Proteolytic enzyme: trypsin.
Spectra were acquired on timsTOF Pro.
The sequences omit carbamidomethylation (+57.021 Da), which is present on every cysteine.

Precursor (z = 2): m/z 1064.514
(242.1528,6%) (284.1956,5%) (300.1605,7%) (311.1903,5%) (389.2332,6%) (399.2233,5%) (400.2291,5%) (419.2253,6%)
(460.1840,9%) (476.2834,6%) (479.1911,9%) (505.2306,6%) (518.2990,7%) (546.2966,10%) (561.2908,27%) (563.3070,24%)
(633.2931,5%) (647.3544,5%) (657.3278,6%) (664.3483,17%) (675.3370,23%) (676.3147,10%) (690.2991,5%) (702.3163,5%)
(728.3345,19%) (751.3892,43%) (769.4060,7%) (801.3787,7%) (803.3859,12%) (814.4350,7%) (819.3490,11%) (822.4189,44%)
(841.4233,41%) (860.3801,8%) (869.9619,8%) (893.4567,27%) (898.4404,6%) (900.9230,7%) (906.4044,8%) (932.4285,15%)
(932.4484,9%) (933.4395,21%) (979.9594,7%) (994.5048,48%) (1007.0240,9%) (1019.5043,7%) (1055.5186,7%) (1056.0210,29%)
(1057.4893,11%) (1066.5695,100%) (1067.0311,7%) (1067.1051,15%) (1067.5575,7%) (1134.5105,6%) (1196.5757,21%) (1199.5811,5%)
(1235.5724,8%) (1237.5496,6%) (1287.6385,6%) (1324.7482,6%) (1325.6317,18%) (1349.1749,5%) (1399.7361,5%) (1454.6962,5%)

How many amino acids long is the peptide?
Its length is 20 residues.

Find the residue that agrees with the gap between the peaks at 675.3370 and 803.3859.
The residue mass of glutamine (Q) is 128.0586, which matches the gap of 128.0489.

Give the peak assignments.
b3 (284.1956), y3 (389.2332), b4 (399.2233), internal QEMA (460.1840), internal LDFE (505.2306), a5 (518.2990), b5 (546.2966), y5 (563.3070), b6-H2O (657.3278), y6 (664.3483), b6 (675.3370), y7 (751.3892), b7 (803.3859), y8 (822.4189), y9 (893.4567), b8 (932.4285), y10 (994.5048), p-H2O²⁺ (1055.5186), b10 (1134.5105), y12 (1196.5757), b11 (1235.5724), y13 (1325.6317)

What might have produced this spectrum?
VALDFEQEMATAASTSSLEK (0.99)

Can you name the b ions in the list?
b3, b4, b5, b6, b7, b8, b10 and b11.

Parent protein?
Actin (EDS130_LOCUS10977, A0A814A413, Adineta ricciae), residues 220 to 239 (shared; other genes: 8).